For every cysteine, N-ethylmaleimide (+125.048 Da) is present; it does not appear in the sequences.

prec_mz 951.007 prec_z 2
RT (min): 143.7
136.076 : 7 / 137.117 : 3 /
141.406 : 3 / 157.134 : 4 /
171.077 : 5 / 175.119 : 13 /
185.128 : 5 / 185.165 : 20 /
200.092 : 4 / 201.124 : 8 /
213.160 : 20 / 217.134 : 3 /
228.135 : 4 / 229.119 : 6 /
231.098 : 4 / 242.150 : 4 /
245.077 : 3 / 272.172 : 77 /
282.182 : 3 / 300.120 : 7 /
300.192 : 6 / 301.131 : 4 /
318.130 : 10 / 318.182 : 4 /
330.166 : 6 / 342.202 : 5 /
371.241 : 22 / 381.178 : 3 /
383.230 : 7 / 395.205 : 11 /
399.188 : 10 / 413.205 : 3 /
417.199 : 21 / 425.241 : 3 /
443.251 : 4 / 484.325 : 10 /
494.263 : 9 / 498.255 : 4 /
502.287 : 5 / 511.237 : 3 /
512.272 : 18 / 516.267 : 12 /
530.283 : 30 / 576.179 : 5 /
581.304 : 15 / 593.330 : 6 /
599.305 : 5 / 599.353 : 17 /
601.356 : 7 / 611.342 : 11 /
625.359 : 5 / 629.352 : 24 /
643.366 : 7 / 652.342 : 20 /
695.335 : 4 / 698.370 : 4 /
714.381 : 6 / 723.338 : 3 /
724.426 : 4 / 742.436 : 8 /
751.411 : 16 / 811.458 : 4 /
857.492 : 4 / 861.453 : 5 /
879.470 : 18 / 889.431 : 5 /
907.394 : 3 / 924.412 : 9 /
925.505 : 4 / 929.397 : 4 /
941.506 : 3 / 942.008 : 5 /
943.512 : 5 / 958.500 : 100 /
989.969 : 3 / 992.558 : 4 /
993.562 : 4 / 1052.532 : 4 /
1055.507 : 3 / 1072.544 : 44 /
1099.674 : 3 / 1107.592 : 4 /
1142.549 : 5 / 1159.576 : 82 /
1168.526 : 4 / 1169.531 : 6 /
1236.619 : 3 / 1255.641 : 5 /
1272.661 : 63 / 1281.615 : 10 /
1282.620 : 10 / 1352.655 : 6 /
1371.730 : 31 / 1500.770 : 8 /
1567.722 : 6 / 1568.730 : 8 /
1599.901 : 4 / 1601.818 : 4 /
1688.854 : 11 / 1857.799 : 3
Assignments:
175.119,y(1) +R
272.172,y(2) +P
371.241,y(3) +V
484.325,y(4) +I
599.353,y(5) +D
714.381,y(6) +D
861.453,y(7) +F
958.500,y(8) +P
1072.544,y(9) +N
1159.576,y(10) +S
1272.661,y(11) +L
1371.730,y(12) +V
1500.770,y(13) +E
1601.818,y(14) +T
1688.854,y(15) +S
213.160,b(2) +IV
300.192,b(3) +S
530.283,b(5) +TE
629.352,b(6) +V
742.436,b(7) +L
943.512,b(9) +SN
1142.549,y(10)-17
1255.641,y(11)-17
282.182,b(3)-18
383.230,b(4)-18
512.272,b(5)-18
611.342,b(6)-18
724.426,b(7)-18
811.458,b(8)-18
925.505,b(9)-18
185.165,a(2)
502.287,a(5)
601.356,a(6)
942.008,prec-18^2
201.124,int(LS)
229.119,int(EV)
231.098,int(TE)
300.120,int(STE-18)
318.130,int(STE)
330.166,int(TEV)
342.202,int(EVL)
417.199,int(VSTE)
425.241,int(DIVP)
443.251,int(TEVL)
Match: IVSTEVLSNPFDDIVPR
Reliability: firm
Modified residues: none
Formula: C85H137N21O28
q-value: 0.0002

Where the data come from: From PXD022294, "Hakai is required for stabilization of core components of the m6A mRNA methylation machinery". Source organism: Drosophila melanogaster. Recorded for this sample: strain: S2R+; material: cells; silac mix: Hakai knockdown (heavy) vs lacZ control knockdown (light), forward. Digestion of the proteins employed trypsin. Instrument = Q Exactive Plus; fragmentation = HCD.